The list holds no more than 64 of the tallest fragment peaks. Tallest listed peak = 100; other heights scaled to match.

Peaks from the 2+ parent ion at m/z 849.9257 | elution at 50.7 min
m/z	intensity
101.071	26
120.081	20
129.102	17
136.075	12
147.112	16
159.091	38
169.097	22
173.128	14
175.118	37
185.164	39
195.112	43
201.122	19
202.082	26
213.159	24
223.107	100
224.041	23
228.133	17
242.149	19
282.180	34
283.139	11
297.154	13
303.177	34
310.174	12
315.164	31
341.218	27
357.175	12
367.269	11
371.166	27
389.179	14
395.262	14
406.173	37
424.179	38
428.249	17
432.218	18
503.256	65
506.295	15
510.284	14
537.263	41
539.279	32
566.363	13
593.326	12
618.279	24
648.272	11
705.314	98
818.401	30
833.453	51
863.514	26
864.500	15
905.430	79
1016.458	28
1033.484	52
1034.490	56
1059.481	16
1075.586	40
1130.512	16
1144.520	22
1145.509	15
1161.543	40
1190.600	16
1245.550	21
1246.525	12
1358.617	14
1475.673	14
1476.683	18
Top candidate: LVQLDAGNWYSSAFK, probability 99%
Monoisotopic mass: 1697.8413 Da; Intensity explained: 18%; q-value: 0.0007; Measured neutral mass: 1697.837 Da; Order taken from the database: L1-V2, G7-Y10, S11-F14
Assigned peaks: a2 185.164, imm. W 159.091, y5 539.279, b3 341.218, imm. Q 101.071, b2 213.159, y11 1245.550, imm. F 120.081, y1-H2O 129.102, y9 1059.481, y1 147.112, y10 1130.512, y12 1358.617, imm. Y 136.075

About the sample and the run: Enzymatic digestion was performed using trypsin. The spectra were recorded on Q Exactive HF.